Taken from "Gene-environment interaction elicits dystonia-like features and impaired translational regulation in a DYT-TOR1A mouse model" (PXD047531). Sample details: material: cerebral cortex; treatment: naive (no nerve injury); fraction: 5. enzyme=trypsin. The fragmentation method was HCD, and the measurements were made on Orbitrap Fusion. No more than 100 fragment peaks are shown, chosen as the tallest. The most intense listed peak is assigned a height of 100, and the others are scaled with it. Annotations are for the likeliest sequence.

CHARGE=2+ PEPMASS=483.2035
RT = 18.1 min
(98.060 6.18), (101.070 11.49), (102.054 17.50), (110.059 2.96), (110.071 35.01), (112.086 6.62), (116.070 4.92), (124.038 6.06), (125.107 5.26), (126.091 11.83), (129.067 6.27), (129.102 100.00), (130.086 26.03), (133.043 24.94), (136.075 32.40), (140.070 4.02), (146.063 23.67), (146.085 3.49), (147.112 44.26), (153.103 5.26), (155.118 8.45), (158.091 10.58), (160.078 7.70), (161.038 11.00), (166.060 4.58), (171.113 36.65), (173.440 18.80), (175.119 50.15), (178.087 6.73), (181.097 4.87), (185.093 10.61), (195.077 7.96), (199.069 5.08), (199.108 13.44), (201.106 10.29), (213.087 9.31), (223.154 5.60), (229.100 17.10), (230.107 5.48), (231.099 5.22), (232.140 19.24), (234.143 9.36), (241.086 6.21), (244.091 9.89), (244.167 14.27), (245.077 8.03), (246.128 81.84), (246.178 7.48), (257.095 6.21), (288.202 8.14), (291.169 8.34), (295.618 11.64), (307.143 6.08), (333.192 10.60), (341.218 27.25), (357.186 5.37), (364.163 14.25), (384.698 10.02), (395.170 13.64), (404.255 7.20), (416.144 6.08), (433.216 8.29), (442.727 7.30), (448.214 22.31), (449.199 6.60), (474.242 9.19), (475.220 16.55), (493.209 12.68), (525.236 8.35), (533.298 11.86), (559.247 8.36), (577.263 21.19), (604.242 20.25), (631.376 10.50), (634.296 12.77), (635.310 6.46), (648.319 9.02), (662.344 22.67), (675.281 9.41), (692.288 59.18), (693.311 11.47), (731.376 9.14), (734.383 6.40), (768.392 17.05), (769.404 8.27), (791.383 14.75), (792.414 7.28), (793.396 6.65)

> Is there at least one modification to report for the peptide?
Yes - carbamidomethylation on C1.

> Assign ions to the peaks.
246.128	a2
692.288	y6
175.119	y1
133.043	a1
448.214	y4
577.263	y5
232.140	y2
102.054	Imm-E
158.091	y1-17
559.247	y5-18
112.086	Imm-R-17

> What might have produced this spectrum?
C[+57.0215]IDESEGR, confident, 98%

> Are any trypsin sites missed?
No missed cleavages.

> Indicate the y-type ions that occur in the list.
y1, y2, y4, y5 and y6.

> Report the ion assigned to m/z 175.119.
Ion y1 is the peak at m/z 175.119: the last residue (R), charge 1+.

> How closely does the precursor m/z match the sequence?
Theoretical m/z = 483.2033, thus error = +0.5 ppm.